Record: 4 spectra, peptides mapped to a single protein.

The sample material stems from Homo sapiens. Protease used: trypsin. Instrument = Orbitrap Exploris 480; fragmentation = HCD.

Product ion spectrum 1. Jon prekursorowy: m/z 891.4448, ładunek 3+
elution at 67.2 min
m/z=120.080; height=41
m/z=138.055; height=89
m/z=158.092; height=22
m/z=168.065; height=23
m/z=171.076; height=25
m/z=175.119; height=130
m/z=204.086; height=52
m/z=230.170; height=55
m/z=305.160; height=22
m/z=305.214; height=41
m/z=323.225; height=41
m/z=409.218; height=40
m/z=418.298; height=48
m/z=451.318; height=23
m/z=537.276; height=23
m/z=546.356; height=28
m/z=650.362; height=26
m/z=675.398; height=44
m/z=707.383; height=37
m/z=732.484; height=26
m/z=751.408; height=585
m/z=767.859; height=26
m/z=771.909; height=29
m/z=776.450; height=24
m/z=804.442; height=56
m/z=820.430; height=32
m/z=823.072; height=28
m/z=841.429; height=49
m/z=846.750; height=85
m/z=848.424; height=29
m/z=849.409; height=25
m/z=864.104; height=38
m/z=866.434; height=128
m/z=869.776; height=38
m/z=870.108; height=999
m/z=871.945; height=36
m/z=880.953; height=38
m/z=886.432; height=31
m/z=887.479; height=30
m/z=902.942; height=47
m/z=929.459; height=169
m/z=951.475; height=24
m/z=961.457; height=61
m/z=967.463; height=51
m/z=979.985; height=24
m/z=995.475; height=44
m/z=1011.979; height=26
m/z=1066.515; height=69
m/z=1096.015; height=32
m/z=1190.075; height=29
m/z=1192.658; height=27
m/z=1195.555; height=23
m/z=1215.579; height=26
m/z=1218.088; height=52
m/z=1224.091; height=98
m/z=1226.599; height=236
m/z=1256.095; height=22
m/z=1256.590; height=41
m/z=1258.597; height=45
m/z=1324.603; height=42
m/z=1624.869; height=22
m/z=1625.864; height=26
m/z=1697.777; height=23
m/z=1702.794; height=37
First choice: [+304.2071]-LQEEM[+15.9949]LQREEAEN[+0.9840]TLQSFR (confidence 99%)
Matched peaks:
  120.080 imm F
  158.092 y(1)-NH3
  175.119 y(1)
  305.160 y(2)-NH3
  305.214 cleaved tag
  409.218 y(3)
  418.298 b(1)
  537.276 y(4)
  546.356 b(2)
  650.362 y(5)
  675.398 b(3)
  751.408 y(6)
  776.450 a(4)
  804.442 b(4)
  848.424 y(7)-H2O
  849.409 y(7)-NH3
  866.434 y(7)
  870.108 precursor-CH4SO+++
  887.479 b(5)-CH4SO
  951.475 b(5)
  961.457 b(13)++
  995.475 y(8)
  1011.979 b(14)++
  1066.515 y(9)
  1195.555 y(10)
  1324.603 y(11)

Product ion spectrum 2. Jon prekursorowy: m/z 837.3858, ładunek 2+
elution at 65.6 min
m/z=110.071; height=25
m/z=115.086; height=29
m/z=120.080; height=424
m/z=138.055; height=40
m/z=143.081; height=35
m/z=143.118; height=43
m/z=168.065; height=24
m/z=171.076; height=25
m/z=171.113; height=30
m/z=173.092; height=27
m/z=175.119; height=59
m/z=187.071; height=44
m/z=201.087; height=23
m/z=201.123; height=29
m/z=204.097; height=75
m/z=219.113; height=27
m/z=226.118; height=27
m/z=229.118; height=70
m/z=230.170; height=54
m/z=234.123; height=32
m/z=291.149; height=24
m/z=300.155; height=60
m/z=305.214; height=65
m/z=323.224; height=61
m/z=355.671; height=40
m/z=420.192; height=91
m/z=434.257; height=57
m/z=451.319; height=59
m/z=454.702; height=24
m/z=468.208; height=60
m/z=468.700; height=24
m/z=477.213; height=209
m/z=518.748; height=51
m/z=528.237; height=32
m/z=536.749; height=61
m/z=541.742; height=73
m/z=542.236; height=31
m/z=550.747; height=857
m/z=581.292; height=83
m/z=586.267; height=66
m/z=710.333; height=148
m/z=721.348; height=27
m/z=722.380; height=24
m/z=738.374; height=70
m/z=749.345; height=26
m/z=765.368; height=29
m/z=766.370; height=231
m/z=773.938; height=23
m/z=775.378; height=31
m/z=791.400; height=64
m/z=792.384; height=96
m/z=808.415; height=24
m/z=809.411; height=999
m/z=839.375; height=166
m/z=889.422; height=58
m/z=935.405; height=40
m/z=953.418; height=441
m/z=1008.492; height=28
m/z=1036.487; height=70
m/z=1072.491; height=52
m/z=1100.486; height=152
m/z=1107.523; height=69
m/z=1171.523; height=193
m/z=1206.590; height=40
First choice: [+304.2071]-EM[+15.9949]EENFAVEAAN (confidence 99%)
Matched peaks:
  120.080 imm F
  187.071 y(2)-NH3
  204.097 y(2)
  300.155 int. AVE
  305.214 cleaved tag
  434.257 b(1)
  581.292 b(2)
  710.333 b(3)
  721.348 y(7)
  775.378 b(4)-CH4SO
  839.375 b(4)
  889.422 b(5)-CH4SO
  935.405 b(5)-H2O
  953.418 b(5)
  1036.487 b(6)-CH4SO
  1072.491 a(6)
  1100.486 b(6)
  1107.523 b(7)-CH4SO
  1171.523 b(7)
  1206.590 b(8)-CH4SO

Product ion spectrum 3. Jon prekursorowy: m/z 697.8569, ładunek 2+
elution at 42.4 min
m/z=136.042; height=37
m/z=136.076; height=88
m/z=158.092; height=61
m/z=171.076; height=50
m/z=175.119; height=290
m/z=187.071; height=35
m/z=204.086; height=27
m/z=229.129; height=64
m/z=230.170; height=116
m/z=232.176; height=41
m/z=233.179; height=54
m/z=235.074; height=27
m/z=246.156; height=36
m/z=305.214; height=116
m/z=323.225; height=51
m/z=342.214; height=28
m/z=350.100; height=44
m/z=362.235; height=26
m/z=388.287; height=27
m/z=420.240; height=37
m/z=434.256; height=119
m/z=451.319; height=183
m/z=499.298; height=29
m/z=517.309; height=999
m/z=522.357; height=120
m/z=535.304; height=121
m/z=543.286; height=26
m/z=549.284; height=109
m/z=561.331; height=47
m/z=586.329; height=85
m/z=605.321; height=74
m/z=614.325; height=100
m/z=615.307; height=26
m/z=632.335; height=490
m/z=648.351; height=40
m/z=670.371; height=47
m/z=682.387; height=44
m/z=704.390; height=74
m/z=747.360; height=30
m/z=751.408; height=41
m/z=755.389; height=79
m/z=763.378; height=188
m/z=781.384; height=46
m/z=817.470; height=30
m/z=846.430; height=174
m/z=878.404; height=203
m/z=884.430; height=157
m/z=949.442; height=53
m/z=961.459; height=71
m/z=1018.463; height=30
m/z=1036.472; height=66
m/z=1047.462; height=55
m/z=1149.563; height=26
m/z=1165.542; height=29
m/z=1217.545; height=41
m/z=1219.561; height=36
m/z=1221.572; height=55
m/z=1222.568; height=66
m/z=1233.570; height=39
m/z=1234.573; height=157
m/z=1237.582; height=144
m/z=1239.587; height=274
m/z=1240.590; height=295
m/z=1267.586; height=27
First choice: [+304.2071]-Q[+0.9840]DVDN[+0.9840]ASLAR (confidence 99%)
Matched peaks:
  158.092 y(1)-NH3
  175.119 y(1)
  187.071 int. N[+0.9840]A
  229.129 y(2)-NH3
  246.156 y(2)
  305.214 cleaved tag
  342.214 y(3)-NH3
  434.256 b(1)
  499.298 y(5)-H2O
  517.309 y(5)
  549.284 b(2)
  614.325 y(6)-H2O
  615.307 y(6)-NH3
  632.335 y(6)
  648.351 b(3)
  747.360 y(7)
  763.378 b(4)
  846.430 y(8)
  878.404 b(5)
  949.442 b(6)
  961.459 y(9)
  1018.463 b(7)-H2O
  1036.472 b(7)
  1149.563 b(8)

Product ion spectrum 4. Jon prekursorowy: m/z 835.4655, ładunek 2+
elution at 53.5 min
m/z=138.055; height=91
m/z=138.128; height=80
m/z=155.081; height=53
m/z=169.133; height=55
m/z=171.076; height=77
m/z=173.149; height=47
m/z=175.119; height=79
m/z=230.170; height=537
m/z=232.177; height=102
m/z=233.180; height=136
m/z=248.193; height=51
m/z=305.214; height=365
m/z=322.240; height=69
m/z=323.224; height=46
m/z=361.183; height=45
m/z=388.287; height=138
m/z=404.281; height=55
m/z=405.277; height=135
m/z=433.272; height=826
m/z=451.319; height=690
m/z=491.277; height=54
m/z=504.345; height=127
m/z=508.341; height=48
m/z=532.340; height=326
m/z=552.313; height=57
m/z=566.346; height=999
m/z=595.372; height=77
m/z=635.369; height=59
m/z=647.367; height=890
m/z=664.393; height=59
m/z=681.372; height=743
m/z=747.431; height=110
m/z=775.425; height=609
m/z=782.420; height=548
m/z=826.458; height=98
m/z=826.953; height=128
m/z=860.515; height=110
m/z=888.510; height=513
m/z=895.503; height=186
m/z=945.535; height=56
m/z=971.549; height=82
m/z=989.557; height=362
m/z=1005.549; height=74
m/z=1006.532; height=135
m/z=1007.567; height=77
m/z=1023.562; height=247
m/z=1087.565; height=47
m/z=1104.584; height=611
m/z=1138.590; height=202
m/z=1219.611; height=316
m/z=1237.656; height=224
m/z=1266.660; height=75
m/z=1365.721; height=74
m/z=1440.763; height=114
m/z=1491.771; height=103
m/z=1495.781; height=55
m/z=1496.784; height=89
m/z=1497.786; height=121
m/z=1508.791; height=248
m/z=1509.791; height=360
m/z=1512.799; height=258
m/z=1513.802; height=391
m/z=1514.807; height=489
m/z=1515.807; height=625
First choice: [+304.2071]-QVDQLTN[+0.9840]DK[+304.2071] (confidence 99%)
Matched peaks:
  305.214 cleaved tag
  405.277 a(1)
  433.272 b(1)
  451.319 y(1)
  504.345 a(2)
  532.340 b(2)
  566.346 y(2)
  647.367 b(3)
  681.372 y(3)
  747.431 a(4)
  775.425 b(4)
  782.420 y(4)
  826.458 precursor-H2O++
  826.953 precursor-NH3++
  860.515 a(5)
  888.510 b(5)
  895.503 y(5)
  971.549 b(6)-H2O
  989.557 b(6)
  1005.549 y(6)-H2O
  1006.532 y(6)-NH3
  1023.562 y(6)
  1087.565 b(7)-NH3
  1104.584 b(7)
  1138.590 y(7)
  1219.611 b(8)
  1237.656 y(8)

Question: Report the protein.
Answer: Vimentin (VIM, P08670).

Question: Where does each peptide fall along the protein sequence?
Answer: QVDQLTNDK (160-168), LQEEMLQREEAENTLQSFR (189-207), QDVDNASLAR (208-217), EMEENFAVEAAN (346-357).

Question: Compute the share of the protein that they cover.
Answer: 11%, that is 50 of 466 residues.